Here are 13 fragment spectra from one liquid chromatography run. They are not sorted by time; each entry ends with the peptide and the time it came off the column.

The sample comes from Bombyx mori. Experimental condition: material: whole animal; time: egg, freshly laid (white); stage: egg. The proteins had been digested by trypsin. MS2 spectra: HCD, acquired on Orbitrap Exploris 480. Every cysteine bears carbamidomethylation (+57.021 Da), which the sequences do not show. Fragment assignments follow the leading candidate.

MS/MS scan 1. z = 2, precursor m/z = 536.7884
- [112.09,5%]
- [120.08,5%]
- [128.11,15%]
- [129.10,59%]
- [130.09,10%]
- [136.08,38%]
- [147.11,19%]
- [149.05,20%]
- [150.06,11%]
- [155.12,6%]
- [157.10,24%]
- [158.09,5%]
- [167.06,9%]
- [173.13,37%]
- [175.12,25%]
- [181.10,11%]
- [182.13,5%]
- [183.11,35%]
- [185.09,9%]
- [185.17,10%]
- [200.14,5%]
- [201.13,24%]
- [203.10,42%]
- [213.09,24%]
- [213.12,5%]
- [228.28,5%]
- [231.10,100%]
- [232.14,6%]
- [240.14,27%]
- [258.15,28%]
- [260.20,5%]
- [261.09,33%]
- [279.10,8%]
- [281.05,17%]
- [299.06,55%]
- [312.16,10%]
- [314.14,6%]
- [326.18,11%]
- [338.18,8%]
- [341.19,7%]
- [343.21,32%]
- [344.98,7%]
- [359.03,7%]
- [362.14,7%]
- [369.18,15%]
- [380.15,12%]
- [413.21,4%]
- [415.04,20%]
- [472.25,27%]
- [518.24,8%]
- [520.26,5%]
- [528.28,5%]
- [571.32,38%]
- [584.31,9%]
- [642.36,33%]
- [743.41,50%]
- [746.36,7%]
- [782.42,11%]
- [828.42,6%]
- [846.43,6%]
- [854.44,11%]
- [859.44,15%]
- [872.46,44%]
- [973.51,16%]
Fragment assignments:
* 175.12 = y1
* 343.21 = y3
* 472.25 = y4
* 571.32 = y5
* 642.36 = y6
* 743.41 = y7
* 872.46 = y8
* 973.51 = y9
* 201.13 = b2
* 158.09 = y1-NH3
* 326.18 = y3-NH3
* 854.44 = y8-H2O
* 183.11 = b2-H2O
* 312.16 = b3-H2O
* 413.21 = b4-H2O
* 173.13 = a2
* 528.28 = precursor-NH3^2+
* 112.09 = imm R-NH3
Best candidate: VTETAVEPAR
Assignment confidence: very high
Competing matches: -
tR = 34.8 min

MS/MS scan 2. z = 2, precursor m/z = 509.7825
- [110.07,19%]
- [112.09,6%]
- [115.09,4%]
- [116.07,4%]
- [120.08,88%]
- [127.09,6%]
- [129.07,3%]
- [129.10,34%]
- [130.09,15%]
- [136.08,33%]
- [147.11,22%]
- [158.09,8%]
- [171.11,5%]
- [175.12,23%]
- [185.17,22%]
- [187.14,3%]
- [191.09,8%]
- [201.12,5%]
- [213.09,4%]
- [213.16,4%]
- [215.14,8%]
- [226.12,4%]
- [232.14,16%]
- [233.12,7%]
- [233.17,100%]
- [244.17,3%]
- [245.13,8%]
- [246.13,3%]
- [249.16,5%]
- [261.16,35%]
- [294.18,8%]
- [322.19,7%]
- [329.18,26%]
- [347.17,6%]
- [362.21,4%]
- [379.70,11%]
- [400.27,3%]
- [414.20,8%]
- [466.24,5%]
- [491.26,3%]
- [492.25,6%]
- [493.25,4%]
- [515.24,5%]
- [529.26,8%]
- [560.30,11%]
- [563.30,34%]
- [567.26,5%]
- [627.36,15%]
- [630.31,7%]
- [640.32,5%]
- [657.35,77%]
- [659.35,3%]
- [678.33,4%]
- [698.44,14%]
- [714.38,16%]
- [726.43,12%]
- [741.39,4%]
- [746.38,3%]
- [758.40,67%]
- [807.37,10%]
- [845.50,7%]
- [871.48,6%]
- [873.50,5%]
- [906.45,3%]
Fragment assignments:
* 147.11 = y1
* 244.17 = y2
* 400.27 = y3
* 560.30 = y4
* 657.35 = y5
* 329.18 = y5^2+
* 758.40 = y6
* 379.70 = y6^2+
* 871.48 = y7
* 261.16 = b2
* 362.21 = b3
* 129.10 = y1-H2O
* 130.09 = y1-NH3
* 640.32 = y5-NH3
* 233.17 = a2
* 187.14 = int IT-CO
* 215.14 = int IT
* 414.20 = int PCR
* 515.24 = int TPCR
* 112.09 = imm R-NH3
* 120.08 = imm F
Best candidate: FITPCRPK
Assignment confidence: very high
Competing matches: -
tR = 40.4 min

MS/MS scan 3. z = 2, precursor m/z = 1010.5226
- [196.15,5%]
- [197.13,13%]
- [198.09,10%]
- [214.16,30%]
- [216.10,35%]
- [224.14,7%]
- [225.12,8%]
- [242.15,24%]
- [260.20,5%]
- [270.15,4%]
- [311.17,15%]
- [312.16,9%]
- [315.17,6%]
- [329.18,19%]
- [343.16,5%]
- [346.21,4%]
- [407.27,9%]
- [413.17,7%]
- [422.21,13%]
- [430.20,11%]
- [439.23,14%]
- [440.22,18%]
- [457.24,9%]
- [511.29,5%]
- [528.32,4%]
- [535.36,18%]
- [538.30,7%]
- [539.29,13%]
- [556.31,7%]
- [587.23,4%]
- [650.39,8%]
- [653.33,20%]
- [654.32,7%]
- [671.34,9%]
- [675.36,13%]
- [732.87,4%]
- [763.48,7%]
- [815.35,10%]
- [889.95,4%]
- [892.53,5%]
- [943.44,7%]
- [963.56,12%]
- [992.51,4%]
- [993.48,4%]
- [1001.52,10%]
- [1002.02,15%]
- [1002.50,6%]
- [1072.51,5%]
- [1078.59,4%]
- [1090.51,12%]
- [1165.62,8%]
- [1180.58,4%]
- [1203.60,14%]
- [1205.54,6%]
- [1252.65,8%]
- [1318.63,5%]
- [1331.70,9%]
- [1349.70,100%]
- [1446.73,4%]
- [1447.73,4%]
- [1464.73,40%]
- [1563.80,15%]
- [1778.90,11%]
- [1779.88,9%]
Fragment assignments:
* 260.20 = y2
* 407.27 = y3
* 535.36 = y4
* 650.39 = y5
* 763.48 = y6
* 892.53 = y7
* 963.56 = y8
* 1078.59 = y9
* 1165.62 = y10
* 1252.65 = y11
* 1349.70 = y12
* 675.36 = y12^2+
* 1464.73 = y13
* 732.87 = y13^2+
* 1563.80 = y14
* 1778.90 = y16
* 889.95 = y16^2+
* 242.15 = b2
* 329.18 = b3
* 457.24 = b4
* 556.31 = b5
* 671.34 = b6
* 1331.70 = y12-H2O
* 1446.73 = y13-H2O
* 224.14 = b2-H2O
* 225.12 = b2-NH3
* 311.17 = b3-H2O
* 312.16 = b3-NH3
* 439.23 = b4-H2O
* 440.22 = b4-NH3
* 538.30 = b5-H2O
* 539.29 = b5-NH3
* 653.33 = b6-H2O
* 214.16 = a2
* 528.32 = a5
* 1001.52 = precursor-H2O^2+
* 1002.02 = precursor-NH3^2+
* 198.09 = int SQ-H2O
* 216.10 = int SQ
* 315.17 = int SQV
* 343.16 = int QVD
* 430.20 = int SQVD
* 1447.73 = y13-H2O iso1
Best candidate: QLSQVDPSSDAELDKFIK
Assignment confidence: very high
Competing matches: -
tR = 89.4 min

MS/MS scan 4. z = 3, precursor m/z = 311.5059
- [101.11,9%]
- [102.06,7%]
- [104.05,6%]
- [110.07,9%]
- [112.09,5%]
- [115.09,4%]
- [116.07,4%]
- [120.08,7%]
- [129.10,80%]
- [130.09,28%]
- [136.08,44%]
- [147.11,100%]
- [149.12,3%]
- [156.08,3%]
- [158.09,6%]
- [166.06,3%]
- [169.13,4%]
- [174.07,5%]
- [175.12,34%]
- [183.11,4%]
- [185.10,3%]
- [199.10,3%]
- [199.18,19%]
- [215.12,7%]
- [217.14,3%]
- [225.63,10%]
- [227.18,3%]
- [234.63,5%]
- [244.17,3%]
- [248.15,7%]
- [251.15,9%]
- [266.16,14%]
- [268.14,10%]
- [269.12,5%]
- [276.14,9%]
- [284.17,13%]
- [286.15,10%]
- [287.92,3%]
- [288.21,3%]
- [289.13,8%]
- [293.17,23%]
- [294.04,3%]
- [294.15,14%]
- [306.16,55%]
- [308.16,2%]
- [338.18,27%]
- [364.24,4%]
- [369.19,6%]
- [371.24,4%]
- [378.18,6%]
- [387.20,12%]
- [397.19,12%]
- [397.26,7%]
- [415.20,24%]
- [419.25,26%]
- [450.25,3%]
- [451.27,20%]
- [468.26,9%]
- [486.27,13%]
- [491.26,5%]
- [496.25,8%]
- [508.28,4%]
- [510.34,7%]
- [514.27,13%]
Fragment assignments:
* 175.12 = y1
* 306.16 = y2
* 419.25 = y3
* 286.15 = b2
* 415.20 = b3
* 514.27 = b4
* 158.09 = y1-NH3
* 289.13 = y2-NH3
* 268.14 = b2-H2O
* 269.12 = b2-NH3
* 397.19 = b3-H2O
* 199.10 = b3-H2O^2+
* 496.25 = b4-H2O
* 102.06 = a1
* 387.20 = a3
* 486.27 = a4
* 104.05 = imm M
* 112.09 = imm R-NH3
Best candidate: EREVIMR
Assignment confidence: very high
Competing matches: -
tR = 31.3 min

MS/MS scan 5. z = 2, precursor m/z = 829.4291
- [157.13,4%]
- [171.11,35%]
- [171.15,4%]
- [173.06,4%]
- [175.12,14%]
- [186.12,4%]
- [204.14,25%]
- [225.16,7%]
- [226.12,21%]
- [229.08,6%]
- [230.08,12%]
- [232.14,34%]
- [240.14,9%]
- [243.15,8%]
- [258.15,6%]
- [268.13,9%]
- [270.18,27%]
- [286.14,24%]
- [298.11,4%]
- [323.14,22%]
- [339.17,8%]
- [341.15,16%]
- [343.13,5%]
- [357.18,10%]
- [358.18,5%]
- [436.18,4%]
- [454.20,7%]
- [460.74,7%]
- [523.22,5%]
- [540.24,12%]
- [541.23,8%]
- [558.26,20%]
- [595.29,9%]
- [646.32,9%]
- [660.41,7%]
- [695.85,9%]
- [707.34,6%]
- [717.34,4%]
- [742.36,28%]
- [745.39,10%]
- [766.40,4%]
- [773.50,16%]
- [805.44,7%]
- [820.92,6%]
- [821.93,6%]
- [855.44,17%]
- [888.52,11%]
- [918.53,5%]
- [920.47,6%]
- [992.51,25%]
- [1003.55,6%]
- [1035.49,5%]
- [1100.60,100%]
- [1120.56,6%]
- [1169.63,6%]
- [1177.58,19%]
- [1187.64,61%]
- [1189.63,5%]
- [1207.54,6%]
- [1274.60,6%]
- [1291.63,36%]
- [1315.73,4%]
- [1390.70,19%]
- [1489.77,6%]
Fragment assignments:
* 175.12 = y1
* 660.41 = y6
* 773.50 = y7
* 888.52 = y8
* 1003.55 = y9
* 1100.60 = y10
* 1187.64 = y11
* 1315.73 = y12
* 229.08 = b2
* 343.13 = b3
* 558.26 = b5
* 1169.63 = y11-H2O
* 454.20 = b4-NH3
* 540.24 = b5-H2O
* 541.23 = b5-NH3
* 820.92 = precursor-NH3^2+
* 358.18 = int DNK
Best candidate: [Acetyl]-ADNKSPDDLSTAILR
Assignment confidence: very high
Competing matches: -
tR = 85.5 min

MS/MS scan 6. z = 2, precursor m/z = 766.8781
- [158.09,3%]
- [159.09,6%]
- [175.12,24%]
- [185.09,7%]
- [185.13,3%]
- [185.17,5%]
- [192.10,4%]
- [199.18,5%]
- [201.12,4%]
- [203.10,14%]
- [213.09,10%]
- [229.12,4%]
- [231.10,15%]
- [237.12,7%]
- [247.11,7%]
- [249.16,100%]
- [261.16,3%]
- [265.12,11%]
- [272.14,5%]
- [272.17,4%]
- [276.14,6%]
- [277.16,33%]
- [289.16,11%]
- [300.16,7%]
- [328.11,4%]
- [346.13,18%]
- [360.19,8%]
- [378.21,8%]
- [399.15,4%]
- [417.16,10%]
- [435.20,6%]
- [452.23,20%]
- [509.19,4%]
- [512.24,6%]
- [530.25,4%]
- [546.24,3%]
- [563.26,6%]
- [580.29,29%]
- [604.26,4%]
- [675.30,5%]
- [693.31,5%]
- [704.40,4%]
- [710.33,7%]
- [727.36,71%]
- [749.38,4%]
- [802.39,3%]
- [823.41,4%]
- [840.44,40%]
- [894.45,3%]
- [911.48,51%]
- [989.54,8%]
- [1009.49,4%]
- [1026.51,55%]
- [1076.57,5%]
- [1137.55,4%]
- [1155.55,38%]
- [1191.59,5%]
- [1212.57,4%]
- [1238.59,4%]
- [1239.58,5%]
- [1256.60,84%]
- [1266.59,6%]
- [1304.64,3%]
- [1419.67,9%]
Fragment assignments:
* 175.12 = y1
* 289.16 = y2
* 452.23 = y3
* 580.29 = y4
* 727.36 = y5
* 840.44 = y6
* 911.48 = y7
* 1026.51 = y8
* 1155.55 = y9
* 1256.60 = y10
* 1419.67 = y11
* 710.33 = y11^2+
* 277.16 = b2
* 378.21 = b3
* 693.31 = b6
* 158.09 = y1-NH3
* 272.14 = y2-NH3
* 435.20 = y3-NH3
* 563.26 = y4-NH3
* 823.41 = y6-NH3
* 894.45 = y7-NH3
* 1009.49 = y8-NH3
* 1137.55 = y9-H2O
* 1238.59 = y10-H2O
* 1239.58 = y10-NH3
* 360.19 = b3-H2O
* 604.26 = b5-H2O
* 675.30 = b6-H2O
* 249.16 = a2
* 185.13 = int AL
* 203.10 = int TE-CO
* 213.09 = int TE-H2O
* 231.10 = int TE
* 237.12 = int YT-CO
* 247.11 = int YT-H2O
* 261.16 = int LF
* 265.12 = int YT
* 276.14 = int FQ
* 300.16 = int DAL
* 328.11 = int TED-H2O
* 346.13 = int TED
* 417.16 = int TEDA
* 509.19 = int YTED
Best candidate: LYTEDALFQYNR
Assignment confidence: very high
Competing matches: -
tR = 88.4 min

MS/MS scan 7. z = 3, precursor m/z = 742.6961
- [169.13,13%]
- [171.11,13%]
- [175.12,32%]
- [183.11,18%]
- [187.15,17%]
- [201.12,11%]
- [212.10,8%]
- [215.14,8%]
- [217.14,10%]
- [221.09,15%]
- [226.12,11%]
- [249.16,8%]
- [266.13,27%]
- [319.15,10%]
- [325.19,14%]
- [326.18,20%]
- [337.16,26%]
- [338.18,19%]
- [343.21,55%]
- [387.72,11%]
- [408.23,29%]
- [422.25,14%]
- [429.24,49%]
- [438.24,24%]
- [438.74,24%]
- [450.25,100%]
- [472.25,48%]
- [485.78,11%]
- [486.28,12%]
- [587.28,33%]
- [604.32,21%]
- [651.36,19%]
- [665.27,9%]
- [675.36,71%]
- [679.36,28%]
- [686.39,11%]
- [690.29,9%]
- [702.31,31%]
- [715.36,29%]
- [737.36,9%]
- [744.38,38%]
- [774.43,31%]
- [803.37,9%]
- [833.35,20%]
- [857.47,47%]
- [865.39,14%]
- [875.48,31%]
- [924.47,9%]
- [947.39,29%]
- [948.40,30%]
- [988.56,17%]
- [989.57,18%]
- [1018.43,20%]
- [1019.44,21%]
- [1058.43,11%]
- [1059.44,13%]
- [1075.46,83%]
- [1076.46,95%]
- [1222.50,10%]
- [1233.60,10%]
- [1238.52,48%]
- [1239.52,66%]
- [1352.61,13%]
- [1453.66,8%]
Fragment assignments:
* 175.12 = y1
* 343.21 = y3
* 472.25 = y4
* 587.28 = y5
* 702.31 = y6
* 833.35 = y7
* 947.39 = y8
* 1018.43 = y9
* 1075.46 = y10
* 1238.52 = y11
* 266.13 = b2
* 337.16 = b3
* 450.25 = b4
* 604.32 = b6
* 675.36 = b7
* 338.18 = b7^2+
* 774.43 = b8
* 387.72 = b8^2+
* 875.48 = b9
* 438.24 = b9^2+
* 988.56 = b10
* 326.18 = y3-NH3
* 1058.43 = y10-NH3
* 803.37 = y15-NH3^2+
* 319.15 = b3-H2O
* 857.47 = b9-H2O
* 429.24 = b9-H2O^2+
* 485.78 = b10-H2O^2+
* 422.25 = a4
* 171.11 = int AV
* 183.11 = int VT-H2O
* 187.15 = int TL-CO
* 201.12 = int VT
* 215.14 = int TL
* 221.09 = int YG
* 226.12 = int PGA
* 325.19 = int PGAV
* 438.74 = b9^2+ iso1
* 486.28 = b10-H2O^2+ iso1
* 948.40 = y8 iso1
* 989.57 = b10 iso1
* 1019.44 = y9 iso1
* 1059.44 = y10-NH3 iso1
* 1076.46 = y10 iso1
* 1239.52 = y11 iso1
Best candidate: HQAIPGAVTLYGANMDDEPAR
Assignment confidence: very high
Competing matches: -
tR = 81.8 min

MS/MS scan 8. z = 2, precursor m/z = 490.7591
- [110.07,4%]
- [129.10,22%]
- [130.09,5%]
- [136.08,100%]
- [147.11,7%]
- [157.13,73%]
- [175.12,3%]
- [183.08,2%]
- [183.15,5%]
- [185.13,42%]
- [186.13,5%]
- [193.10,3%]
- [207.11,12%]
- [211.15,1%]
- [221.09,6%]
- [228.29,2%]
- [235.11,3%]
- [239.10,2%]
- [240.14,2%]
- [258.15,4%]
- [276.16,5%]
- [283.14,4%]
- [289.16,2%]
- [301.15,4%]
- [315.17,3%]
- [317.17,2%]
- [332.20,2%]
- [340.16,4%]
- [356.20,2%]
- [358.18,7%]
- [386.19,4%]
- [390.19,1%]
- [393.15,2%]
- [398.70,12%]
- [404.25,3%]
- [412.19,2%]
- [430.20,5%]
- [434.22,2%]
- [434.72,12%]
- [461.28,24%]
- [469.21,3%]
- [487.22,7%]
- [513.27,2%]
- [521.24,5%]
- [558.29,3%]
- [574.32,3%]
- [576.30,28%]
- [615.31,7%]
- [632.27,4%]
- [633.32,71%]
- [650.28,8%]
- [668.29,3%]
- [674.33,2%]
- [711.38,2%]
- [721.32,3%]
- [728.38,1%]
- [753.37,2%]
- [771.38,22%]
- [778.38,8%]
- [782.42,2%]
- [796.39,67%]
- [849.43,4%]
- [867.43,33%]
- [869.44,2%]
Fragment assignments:
* 147.11 = y1
* 276.16 = y2
* 404.25 = y3
* 461.28 = y4
* 576.30 = y5
* 633.32 = y6
* 317.17 = y6^2+
* 796.39 = y7
* 398.70 = y7^2+
* 867.43 = y8
* 434.22 = y8^2+
* 185.13 = b2
* 129.10 = y1-H2O
* 130.09 = y1-NH3
* 258.15 = y2-H2O
* 558.29 = y5-H2O
* 615.31 = y6-H2O
* 778.38 = y7-H2O
* 390.19 = y7-NH3^2+
* 157.13 = a2
* 186.13 = int GK
* 193.10 = int YG-CO
* 207.11 = int AY-CO
* 221.09 = int YG
* 235.11 = int AY
* 301.15 = int DGK
* 315.17 = int GKE
* 358.18 = int GDGK
* 393.15 = int YGDG
* 430.20 = int DGKE
* 136.08 = imm Y
Best candidate: LAYGDGKEK
Assignment confidence: very high
Competing matches: -
tR = 23.2 min

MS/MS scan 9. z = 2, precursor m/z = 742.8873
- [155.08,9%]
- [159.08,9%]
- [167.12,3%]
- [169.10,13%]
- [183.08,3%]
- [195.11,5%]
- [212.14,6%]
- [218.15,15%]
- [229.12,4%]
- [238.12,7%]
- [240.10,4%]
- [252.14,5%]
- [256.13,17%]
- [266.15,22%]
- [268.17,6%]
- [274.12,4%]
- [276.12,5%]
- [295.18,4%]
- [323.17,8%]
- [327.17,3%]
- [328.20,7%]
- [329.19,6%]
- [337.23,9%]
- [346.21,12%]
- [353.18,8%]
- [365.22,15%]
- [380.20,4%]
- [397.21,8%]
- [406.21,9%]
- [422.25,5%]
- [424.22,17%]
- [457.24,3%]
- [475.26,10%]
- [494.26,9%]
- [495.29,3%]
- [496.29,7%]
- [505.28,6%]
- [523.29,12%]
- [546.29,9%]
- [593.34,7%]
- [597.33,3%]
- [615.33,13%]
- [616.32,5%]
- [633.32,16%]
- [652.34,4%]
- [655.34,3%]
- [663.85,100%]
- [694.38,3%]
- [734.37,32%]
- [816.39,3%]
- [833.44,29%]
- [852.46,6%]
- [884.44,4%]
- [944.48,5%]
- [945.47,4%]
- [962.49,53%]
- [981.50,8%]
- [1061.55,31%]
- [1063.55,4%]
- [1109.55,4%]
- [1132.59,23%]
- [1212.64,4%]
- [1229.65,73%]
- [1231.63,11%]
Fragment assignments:
* 218.15 = y2
* 346.21 = y3
* 475.26 = y4
* 546.29 = y5
* 633.32 = y6
* 734.37 = y7
* 833.44 = y8
* 962.49 = y9
* 1061.55 = y10
* 1132.59 = y11
* 1229.65 = y12
* 615.33 = y12^2+
* 663.85 = y13^2+
* 159.08 = b2
* 256.13 = b3
* 353.18 = b4
* 424.22 = b5
* 523.29 = b6
* 652.34 = b7
* 852.46 = b9
* 328.20 = y3-H2O
* 329.19 = y3-NH3
* 457.24 = y4-H2O
* 944.48 = y9-H2O
* 945.47 = y9-NH3
* 655.34 = y13-NH3^2+
* 238.12 = b3-H2O
* 406.21 = b5-H2O
* 505.28 = b6-H2O
* 155.08 = int GP
* 167.12 = int PP-CO
* 169.10 = int PA
* 195.11 = int PP
* 229.12 = int VE
* 252.14 = int GPP
* 266.15 = int PPA
* 268.17 = int PAV
* 323.17 = int GPPA
* 365.22 = int PPAV
* 397.21 = int PAVE
* 494.26 = int PPAVE
* 593.34 = int PPAVEV
* 597.33 = int PAVEVT
Best candidate: TGPPAVEVTSAEQAK
Assignment confidence: very high
Competing matches: -
tR = 54.5 min

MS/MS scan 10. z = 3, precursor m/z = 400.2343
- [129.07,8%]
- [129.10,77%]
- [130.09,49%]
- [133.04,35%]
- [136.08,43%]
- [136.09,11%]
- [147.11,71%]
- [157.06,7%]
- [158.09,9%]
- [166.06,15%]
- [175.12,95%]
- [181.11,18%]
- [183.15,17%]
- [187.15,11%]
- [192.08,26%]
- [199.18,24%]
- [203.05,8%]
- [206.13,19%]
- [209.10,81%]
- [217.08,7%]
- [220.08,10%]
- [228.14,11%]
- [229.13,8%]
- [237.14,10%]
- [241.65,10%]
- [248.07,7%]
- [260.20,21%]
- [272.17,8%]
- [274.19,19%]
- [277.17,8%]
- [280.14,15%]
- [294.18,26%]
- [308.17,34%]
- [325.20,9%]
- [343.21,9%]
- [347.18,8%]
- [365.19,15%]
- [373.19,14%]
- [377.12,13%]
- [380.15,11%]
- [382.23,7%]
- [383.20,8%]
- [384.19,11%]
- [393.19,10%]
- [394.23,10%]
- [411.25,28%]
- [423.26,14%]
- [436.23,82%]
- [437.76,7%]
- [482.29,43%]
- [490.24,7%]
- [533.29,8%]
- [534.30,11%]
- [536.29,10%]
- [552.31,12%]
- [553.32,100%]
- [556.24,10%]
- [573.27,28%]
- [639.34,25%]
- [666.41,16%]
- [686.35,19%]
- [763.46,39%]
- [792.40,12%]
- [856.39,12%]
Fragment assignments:
* 175.12 = y1
* 274.19 = y2
* 411.25 = y3
* 206.13 = y3^2+
* 482.29 = y4
* 241.65 = y4^2+
* 553.32 = y5
* 277.17 = y5^2+
* 666.41 = y6
* 763.46 = y7
* 382.23 = y7^2+
* 209.10 = b2
* 308.17 = b3
* 436.23 = b4
* 533.29 = b5
* 158.09 = y1-NH3
* 536.29 = y5-NH3
* 437.76 = y8-NH3^2+
* 181.11 = a2
* 394.23 = precursor-H2O^3+
* 228.14 = int VQ
* 237.14 = int HV
* 280.14 = int AAH
* 365.19 = int HVQ
Best candidate: AHVQPLAAHVR
Assignment confidence: very high
Competing matches: -
tR = 33.6 min

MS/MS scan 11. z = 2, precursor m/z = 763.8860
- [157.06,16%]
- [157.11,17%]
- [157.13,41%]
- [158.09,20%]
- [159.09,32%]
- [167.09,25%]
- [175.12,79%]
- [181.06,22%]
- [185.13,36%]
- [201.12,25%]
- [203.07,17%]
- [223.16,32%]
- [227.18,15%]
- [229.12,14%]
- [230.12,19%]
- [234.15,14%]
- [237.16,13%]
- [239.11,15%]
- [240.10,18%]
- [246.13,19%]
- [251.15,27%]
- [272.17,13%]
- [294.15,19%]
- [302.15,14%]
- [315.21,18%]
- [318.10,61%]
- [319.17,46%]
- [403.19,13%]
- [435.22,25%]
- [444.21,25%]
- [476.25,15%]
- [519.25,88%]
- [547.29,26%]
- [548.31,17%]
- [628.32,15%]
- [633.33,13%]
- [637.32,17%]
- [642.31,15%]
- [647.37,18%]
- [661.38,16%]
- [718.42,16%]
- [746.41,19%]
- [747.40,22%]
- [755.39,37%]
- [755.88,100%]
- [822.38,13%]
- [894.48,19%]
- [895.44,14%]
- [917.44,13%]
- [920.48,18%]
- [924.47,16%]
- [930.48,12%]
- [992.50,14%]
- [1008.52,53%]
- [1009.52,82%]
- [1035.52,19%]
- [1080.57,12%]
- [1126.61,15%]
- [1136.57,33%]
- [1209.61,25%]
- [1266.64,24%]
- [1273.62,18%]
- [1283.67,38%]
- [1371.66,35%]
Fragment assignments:
* 175.12 = y1
* 319.17 = y3
* 519.25 = y5
* 1136.57 = y10
* 642.31 = y11^2+
* 633.33 = b5
* 746.41 = b6
* 1008.52 = b8
* 157.11 = y1-H2O
* 158.09 = y1-NH3
* 302.15 = y3-NH3
* 755.39 = precursor-NH3^2+
Best candidate: RSFELLFDAEGSR
Assignment confidence: very high
Competing matches: -
tR = 89.7 min

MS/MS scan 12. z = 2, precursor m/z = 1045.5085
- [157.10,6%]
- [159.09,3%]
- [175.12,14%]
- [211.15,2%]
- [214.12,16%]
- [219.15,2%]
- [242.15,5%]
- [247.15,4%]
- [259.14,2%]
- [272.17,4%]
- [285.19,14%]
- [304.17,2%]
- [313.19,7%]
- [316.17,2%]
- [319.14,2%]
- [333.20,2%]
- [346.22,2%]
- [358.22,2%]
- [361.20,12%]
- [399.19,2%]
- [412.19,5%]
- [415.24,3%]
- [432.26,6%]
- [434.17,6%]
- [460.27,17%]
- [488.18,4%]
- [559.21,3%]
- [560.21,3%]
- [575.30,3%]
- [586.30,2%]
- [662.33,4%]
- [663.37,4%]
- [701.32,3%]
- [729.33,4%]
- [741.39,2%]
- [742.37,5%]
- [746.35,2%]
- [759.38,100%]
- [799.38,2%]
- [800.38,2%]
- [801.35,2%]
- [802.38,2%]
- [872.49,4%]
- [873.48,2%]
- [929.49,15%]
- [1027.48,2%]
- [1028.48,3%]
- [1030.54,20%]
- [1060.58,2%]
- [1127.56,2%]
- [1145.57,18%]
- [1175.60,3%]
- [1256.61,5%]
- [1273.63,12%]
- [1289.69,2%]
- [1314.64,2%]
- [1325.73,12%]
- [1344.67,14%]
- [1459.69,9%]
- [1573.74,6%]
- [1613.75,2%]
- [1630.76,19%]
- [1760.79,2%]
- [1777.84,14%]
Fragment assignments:
* 175.12 = y1
* 361.20 = y2
* 460.27 = y3
* 575.30 = y4
* 662.33 = y5
* 759.38 = y6
* 929.49 = y8
* 1030.54 = y9
* 1145.57 = y10
* 1273.63 = y11
* 1344.67 = y12
* 1459.69 = y13
* 1573.74 = y14
* 1777.84 = y16
* 157.10 = b2
* 214.12 = b3
* 313.19 = b4
* 746.35 = b8
* 1127.56 = y10-H2O
* 1256.61 = y11-NH3
* 1760.79 = y16-NH3
* 729.33 = b8-NH3
* 799.38 = b9-H2O
* 285.19 = a4
* 211.15 = int IP
* 219.15 = int VF-CO
* 247.15 = int VF
* 304.17 = int GVF
* 319.14 = int FGN
* 399.19 = int PSDV
* 434.17 = int FGND
* 159.09 = imm W
Best candidate: GVGVFGNDAQDTGIPSDVWR
Assignment confidence: very high
Competing matches: -
tR = 104.1 min

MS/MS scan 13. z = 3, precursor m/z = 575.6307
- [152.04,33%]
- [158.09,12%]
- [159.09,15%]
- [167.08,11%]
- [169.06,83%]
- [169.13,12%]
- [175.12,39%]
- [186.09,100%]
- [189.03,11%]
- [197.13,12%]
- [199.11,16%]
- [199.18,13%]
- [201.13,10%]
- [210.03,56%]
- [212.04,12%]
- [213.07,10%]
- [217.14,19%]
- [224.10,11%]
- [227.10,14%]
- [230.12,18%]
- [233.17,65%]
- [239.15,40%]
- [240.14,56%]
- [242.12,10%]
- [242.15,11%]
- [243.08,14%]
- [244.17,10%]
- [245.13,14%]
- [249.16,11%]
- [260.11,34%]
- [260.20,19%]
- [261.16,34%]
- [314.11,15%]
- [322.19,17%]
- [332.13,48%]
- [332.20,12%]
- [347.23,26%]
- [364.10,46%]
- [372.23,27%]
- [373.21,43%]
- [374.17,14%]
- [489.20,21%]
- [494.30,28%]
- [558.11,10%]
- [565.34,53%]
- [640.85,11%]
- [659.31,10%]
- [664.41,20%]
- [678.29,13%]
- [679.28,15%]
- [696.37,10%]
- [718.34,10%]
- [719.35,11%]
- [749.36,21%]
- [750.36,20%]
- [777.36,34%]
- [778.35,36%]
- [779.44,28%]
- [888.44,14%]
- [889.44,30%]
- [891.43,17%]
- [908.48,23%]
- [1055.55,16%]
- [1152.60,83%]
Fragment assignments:
* 260.20 = y2
* 347.23 = y3
* 494.30 = y4
* 565.34 = y5
* 664.41 = y6
* 779.44 = y7
* 908.48 = y8
* 1055.55 = y9
* 1152.60 = y10
* 640.85 = y11^2+
* 186.09 = b2
* 696.37 = y12-NH3^2+
* 169.06 = b2-NH3
* 158.09 = a2
* 489.20 = int PFED
* 659.31 = int PFEDVA
Best candidate: GQMQKPFEDVAFSLK
Assignment confidence: very high
Competing matches: -
tR = 91.1 min